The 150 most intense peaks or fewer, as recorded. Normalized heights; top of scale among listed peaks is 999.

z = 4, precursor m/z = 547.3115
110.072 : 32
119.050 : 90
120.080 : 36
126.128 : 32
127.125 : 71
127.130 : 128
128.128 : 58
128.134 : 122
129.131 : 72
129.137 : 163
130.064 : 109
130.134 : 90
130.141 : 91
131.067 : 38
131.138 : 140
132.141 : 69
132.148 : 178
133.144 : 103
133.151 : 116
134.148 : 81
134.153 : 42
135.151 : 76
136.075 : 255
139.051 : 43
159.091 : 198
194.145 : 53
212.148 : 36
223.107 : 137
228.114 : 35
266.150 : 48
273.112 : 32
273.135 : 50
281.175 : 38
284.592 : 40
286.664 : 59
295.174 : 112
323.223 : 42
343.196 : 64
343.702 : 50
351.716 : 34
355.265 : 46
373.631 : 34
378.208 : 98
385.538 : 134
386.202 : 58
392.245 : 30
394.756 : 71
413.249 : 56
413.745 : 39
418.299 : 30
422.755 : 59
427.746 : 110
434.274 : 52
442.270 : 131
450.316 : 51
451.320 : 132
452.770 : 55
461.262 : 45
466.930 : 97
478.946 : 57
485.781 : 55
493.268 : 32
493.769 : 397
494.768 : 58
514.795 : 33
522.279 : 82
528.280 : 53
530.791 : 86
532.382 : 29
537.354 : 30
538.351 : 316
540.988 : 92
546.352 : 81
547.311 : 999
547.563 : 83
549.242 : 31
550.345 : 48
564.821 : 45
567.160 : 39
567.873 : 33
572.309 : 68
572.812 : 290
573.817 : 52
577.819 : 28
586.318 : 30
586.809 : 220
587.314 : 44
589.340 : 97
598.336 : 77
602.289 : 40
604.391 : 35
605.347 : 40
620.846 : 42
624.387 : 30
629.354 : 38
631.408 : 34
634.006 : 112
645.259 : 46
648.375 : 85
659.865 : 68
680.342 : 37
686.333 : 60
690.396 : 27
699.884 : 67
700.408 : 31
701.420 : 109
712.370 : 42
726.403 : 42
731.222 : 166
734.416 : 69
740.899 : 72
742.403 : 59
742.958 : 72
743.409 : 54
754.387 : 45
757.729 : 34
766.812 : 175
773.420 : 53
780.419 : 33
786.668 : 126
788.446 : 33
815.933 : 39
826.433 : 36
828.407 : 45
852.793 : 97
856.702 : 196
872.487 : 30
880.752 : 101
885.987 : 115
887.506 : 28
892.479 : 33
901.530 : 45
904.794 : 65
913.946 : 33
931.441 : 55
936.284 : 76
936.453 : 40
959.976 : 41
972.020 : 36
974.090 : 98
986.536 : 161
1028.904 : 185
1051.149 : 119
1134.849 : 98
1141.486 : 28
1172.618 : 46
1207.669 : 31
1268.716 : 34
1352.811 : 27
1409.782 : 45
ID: (tmtpro)-HFPSVNWLISYSK(tmtpro), confident, 99%
Modified residues: a TMTpro tag on the N-terminus and a TMTpro tag on K13; Calculated mass: 2185.2181 Da; Matched intensity: 46%; Bond coverage: 11 of 12; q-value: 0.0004; Protein's organism: Homo sapiens; Precursor neutral mass: 2185.217 Da
Ion assignments:
110.072,imm(H)
120.080,imm(F)
126.128,tag reporter
127.125,tag reporter
127.130,tag reporter
128.128,tag reporter
128.134,tag reporter
129.131,tag reporter
129.137,tag reporter
130.134,tag reporter
130.141,tag reporter
131.138,tag reporter
132.141,tag reporter
132.148,tag reporter
133.144,tag reporter
133.151,tag reporter
134.148,tag reporter
134.153,tag reporter
135.151,tag reporter
136.075,imm(Y)
159.091,imm(W)
295.174,b2^2
378.208,b4-H2O^2
427.746,b5-H2O^2
442.270,b1
451.320,y1
493.769,b6^2
538.351,y2
547.311,prec^4
547.563,prec^4+i
586.809,b7^2
587.314,b7^2+i
589.340,b2
699.884,b9^2
701.420,y3
734.416,b10-H2O^2
742.403,y10-NH3^2
773.420,b4
788.446,y4
815.933,b11-H2O^2
872.487,b5
901.530,y5
986.536,b6
1172.618,b7

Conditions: The analysed material came from Homo sapiens. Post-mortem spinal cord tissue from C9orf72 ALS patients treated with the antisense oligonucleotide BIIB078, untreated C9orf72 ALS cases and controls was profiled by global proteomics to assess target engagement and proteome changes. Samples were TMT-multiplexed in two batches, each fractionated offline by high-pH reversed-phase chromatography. The sample: run type: fraction series; material: spinal cord tissue; extract: high-pH reversed-phase peptide fraction; fraction: 49. Protein digestion was performed with trypsin. Fragmentation: HCD; instrument: Orbitrap Astral.